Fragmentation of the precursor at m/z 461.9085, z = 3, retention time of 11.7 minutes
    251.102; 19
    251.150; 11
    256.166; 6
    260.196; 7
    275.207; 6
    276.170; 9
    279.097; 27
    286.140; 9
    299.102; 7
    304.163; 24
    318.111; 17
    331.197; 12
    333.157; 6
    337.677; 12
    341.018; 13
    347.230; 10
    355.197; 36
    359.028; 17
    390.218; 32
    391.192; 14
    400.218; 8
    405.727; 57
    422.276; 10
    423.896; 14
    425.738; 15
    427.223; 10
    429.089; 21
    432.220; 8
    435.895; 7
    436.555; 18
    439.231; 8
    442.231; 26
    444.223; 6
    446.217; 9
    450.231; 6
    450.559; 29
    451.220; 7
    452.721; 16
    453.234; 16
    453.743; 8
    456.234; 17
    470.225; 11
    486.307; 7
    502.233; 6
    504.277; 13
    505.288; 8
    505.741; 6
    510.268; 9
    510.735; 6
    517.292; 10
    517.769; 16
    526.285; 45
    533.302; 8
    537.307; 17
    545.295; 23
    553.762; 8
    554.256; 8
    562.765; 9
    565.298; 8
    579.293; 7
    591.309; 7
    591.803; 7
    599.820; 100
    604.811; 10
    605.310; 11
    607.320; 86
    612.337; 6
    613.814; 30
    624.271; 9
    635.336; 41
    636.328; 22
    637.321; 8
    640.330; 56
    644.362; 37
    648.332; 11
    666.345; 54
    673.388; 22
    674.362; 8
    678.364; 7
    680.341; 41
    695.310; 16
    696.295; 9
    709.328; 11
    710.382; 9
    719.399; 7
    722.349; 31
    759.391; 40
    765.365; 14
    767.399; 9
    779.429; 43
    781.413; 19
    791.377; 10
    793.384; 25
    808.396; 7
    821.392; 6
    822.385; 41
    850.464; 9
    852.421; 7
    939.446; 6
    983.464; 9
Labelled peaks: y2 260.196; b3 333.157; y3 347.230; y10+++ 400.218; y11+++ 423.896; b8-NH3++ 446.217; y8-NH3++ 453.743; parent-NH3+++ 456.234; b9-NH3++ 510.735; y9-NH3++ 517.769; y9++ 526.285; y5 533.302; b10-H2O++ 553.762; b10-NH3++ 554.256; b10++ 562.765; y10-NH3++ 591.309; y10++ 599.820; y11++ 635.336; y7 767.399
Best candidate: NAFQRPHGESIK
Probability correct: 0.98
Modifications: none | Bonds covered: 7 of 11 | Species: Myxococcus xanthus | Precursor neutral mass: 1382.704 Da | Residues the ladder does not order: Q4-R5, P6-H7, G8-E9, I11-K12
Probably co-isolated: AAIEDFKK (2+), giving b3 256.166; y2 275.207; y3 422.276; y5 666.345; y6 779.429; y7 850.464

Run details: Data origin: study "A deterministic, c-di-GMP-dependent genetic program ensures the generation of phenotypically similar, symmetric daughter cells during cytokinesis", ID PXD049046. The sample material stems from Myxococcus xanthus. The sample: material: cells; treatment: biotin 100 µM and cephalexin 35 µg/ml; time: 4 h; medium: 1% CTT liquid medium; extract: streptavidin enrichment of biotinylated proteins, on-bead tryptic digest. Proteins were subjected to digestion with trypsin. Setup: Orbitrap Exploris 480, HCD.